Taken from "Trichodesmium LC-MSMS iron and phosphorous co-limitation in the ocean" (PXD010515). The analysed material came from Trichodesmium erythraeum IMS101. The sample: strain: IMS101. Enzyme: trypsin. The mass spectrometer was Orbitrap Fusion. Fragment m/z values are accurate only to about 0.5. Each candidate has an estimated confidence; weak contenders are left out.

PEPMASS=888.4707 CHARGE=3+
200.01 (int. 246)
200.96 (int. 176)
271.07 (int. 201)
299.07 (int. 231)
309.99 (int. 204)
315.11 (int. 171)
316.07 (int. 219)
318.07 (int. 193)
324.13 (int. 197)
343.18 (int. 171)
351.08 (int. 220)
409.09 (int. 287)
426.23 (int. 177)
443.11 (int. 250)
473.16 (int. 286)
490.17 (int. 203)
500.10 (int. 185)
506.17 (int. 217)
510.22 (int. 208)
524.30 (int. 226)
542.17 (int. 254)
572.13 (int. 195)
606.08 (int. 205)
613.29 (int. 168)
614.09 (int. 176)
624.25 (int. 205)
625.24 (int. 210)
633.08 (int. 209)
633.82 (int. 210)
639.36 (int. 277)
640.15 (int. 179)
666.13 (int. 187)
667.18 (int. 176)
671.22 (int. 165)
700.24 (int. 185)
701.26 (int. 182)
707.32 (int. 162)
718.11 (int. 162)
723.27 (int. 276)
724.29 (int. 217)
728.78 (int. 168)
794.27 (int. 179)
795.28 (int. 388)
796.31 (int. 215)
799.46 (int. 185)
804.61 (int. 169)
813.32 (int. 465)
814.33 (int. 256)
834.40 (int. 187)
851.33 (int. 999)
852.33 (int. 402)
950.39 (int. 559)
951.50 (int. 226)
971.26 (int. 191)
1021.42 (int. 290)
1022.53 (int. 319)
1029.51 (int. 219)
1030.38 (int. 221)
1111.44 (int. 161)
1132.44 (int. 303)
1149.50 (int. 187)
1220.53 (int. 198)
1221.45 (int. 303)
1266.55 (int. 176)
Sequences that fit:
  QTIM(ox)PLLSEVSDIAQAVGAVNTVYK | 0.99
Modifications: oxidation on M4
Molecular formula: C117H195N29O39S
Precursor mass error: +0.6 ppm
Share of listed intensity explained: 45%
Source protein: Shikimate dehydrogenase (NADP(+)) (aroE, Q113A7)
Order taken from the database: Q1-I3, P5-L6, S8-E9, V10-I13, Y24-K25
Explained peaks:
- y2, 309.99
- y3, 409.09
- y4, 510.22
- y5, 624.25
- y6, 723.27
- y7, 794.27
- y8, 851.33
- y8^2, 426.23
- y9, 950.39
- y10, 1021.42
- y11, 1149.50
- y12, 1220.53
- b3, 343.18
- b4, 490.17
- b6, 700.24
- b7, 813.32
- b9, 1029.51
- y11-NH3, 1132.44
- b7-H2O, 795.28
- b10-NH3, 1111.44
- a3, 315.11
- b7 13C, 814.33
- y8 13C, 852.33
- y9 13C, 951.50